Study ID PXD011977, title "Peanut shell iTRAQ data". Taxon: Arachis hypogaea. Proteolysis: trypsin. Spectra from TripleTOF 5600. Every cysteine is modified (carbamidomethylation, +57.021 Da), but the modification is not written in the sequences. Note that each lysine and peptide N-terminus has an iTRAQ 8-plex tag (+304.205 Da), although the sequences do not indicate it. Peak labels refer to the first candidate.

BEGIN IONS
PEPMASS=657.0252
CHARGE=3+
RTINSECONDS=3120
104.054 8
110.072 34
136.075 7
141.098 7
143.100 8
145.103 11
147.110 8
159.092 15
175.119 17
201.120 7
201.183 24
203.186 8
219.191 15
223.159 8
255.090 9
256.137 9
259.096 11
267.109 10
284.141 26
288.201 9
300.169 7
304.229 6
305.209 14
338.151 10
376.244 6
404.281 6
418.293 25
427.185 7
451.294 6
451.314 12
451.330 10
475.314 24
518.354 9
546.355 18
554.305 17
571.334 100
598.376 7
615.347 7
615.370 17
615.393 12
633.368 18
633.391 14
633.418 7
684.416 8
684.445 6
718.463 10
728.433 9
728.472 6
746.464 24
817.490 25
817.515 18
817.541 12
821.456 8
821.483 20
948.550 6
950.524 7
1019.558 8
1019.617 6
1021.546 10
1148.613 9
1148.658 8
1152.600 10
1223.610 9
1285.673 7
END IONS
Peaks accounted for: 175.119: y1 +R, 288.201: y2 +L, 571.334: y4 +PW, 684.416: y5 +I, 821.483: y6 +H, 950.524: y7 +E, 1021.546: y8 +A, 1152.600: y9 +M, 418.293: b1 +L, 475.314: b2 +G, 546.355: b3 +A, 633.391: b4 +S, 746.464: b5 +L, 817.515: b6 +A, 948.550: b7 +M, 1148.613: b9 +AE, 1285.673: b10 +H, 554.305: y4-NH3, 615.370: b4-H2O, 728.472: b5-H2O, 518.354: a3, 267.109: int. EH, 284.141: int. PW, 300.169: int. WL, 104.054: imm. M, 110.072: imm. H, 159.092: imm. W
Leading candidate: LGASLAMAEHIPWLR
Chance of being right: 99%
Chemical formula: C83[13C]7H145N24[15N]O22S
Calculated monoisotopic mass: 1968.0922 Da
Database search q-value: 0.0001
Neutral mass: 1968.054 Da